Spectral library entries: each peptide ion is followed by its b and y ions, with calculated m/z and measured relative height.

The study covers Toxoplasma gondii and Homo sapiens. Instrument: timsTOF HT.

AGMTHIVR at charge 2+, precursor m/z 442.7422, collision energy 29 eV
274.19 541 y2
387.27 385 y3
498.21 500 b5
524.33 999 y4
625.38 427 y5
756.42 260 y6
813.44 302 y7

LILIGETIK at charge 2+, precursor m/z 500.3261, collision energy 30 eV
227.18 310 b2
260.20 424 y2
340.26 389 b3
361.24 300 y3
453.34 336 b4
490.29 345 y4
547.31 999 y5
660.39 256 y6
773.48 778 y7
886.56 398 y8

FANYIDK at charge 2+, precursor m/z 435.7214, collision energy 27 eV
219.11 391 b2
262.14 811 y2
375.22 521 y3
496.22 492 b4
538.29 478 y4
652.33 999 y5
723.37 796 y6

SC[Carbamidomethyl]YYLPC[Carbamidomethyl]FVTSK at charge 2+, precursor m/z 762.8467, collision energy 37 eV
248.07 333 b2
335.19 436 y3
411.13 666 b3
434.26 586 y4
574.20 471 b4
581.33 321 y5
687.28 632 b5
741.36 655 y6
838.41 999 y7
951.50 482 y8
1114.56 425 y9
1277.62 425 y10

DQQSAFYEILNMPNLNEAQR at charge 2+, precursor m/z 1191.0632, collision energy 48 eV
459.18 785 b4
617.30 696 y5
677.29 553 b6
840.35 785 b7
941.48 714 y8
969.39 482 b8
1082.48 482 b9
1309.61 999 b11

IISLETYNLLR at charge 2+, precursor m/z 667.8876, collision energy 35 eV
515.33 866 y4
678.39 843 y5
779.44 799 y6
908.48 999 y7
1108.60 688 y9